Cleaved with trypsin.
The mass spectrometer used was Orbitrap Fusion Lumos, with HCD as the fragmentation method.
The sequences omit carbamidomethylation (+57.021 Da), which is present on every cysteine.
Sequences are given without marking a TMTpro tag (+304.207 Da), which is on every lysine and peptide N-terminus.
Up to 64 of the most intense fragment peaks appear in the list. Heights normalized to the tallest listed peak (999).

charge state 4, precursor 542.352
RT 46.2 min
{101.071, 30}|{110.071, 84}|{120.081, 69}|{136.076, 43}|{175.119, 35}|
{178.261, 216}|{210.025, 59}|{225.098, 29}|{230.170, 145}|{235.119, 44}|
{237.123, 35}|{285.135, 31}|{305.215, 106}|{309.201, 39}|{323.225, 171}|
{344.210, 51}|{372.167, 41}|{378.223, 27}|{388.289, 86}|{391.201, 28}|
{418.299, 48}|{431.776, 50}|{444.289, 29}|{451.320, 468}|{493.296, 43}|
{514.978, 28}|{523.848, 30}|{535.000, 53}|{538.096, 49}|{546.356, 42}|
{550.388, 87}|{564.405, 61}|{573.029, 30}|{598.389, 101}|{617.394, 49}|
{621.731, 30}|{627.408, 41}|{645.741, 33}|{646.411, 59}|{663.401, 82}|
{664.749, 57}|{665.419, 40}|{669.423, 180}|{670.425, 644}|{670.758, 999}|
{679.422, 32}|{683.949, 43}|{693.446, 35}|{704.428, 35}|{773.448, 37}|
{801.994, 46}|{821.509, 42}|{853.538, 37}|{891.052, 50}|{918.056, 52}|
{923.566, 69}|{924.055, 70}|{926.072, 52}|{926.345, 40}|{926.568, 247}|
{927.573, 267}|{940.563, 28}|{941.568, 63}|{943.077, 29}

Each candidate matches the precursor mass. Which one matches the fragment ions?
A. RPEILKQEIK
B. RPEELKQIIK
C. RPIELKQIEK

Choose A, RPEILKQEIK.

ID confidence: 0.99
Fragment annotation:
| m/z | ion |
|---|---|
| 101.071 | imm(Q) |
| 305.215 | cleaved tag |
| 344.210 | b3^2+ |
| 451.320 | y1 |
| 535.000 | b8^3+ |
| 538.096 | parent-17^4+ |
| 564.405 | y2 |
| 627.408 | y5^2+ |
| 683.949 | y6^2+ |
| 693.446 | y3 |
| 801.994 | b8^2+ |
| 821.509 | y4 |
| 853.538 | y9^2+ |